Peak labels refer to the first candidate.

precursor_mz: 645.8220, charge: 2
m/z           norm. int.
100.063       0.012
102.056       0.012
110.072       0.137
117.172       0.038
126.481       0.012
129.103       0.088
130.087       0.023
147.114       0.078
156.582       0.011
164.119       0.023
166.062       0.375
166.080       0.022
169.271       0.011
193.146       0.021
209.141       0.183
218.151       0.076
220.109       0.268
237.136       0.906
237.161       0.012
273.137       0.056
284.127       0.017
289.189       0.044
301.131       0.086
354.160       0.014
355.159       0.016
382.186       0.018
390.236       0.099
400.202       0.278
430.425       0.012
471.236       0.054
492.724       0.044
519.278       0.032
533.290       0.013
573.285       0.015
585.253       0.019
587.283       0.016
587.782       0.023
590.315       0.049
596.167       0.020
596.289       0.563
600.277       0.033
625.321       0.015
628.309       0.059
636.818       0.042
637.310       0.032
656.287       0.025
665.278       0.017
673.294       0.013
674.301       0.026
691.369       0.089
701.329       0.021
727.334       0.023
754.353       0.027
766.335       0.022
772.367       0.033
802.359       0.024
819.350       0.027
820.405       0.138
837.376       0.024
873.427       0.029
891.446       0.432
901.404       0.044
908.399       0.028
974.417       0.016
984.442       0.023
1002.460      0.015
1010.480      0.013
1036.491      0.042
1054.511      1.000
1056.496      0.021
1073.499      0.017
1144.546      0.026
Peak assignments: y(10) 1054.51, b(2) 237.14, y(11)²⁺ 596.29, y(9) 891.45, b(3) 400.20, a(2) 209.14, y(8) 820.41, imm. H 110.07, y(4) 390.24, y(7) 691.37, y(1)-H2O 129.10, int HY 301.13, y(1) 147.11, y(2) 218.15, int HY-CO 273.14, b(4) 471.24, y(6) 590.32, y(3) 289.19, b(9)-H2O²⁺ 492.72, b(8) 901.40, y(10)-H2O 1036.49, p-H2O²⁺ 636.82, b(5) 600.28, b(7) 772.37, p-NH3²⁺ 637.31, y(5) 519.28, y(9)-H2O 873.43, b(7)-H2O 754.35, b(11) 1144.55, y(11)-NH3²⁺ 587.78, b(9)-H2O 984.44, y(1)-NH3 130.09, b(6) 701.33, b(3)-H2O 382.19, b(10) 1073.50, y(11)-H2O²⁺ 587.28, b(9) 1002.46, y(6)-NH3 573.29, imm. E 102.06
Potential peptides: {"VHYAETAETAAK": 0.99}
Modifications: none
Chemical formula: C56H87N15O20
Precursor error: +3.3 ppm
Share of listed intensity explained: 80%
Cleavages seen: 11 of 11
Source protein: Lactate utilization protein (C3Y92_12615, A0A4V0YQZ5)
Observed mass: 1289.629 Da
Order taken from the database: none

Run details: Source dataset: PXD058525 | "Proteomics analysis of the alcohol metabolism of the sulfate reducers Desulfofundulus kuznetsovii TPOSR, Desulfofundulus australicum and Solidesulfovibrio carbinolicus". Sample details: material: cells; genotype: wild type; treatment: electron donor: methanol; dose: 20 mM; medium: sulfate basal medium with cobalt and vitamin B12; time: mid-exponential phase. The proteins were cleaved with trypsin. The fragmentation method was HCD, and the measurements were made on Orbitrap Exploris 480.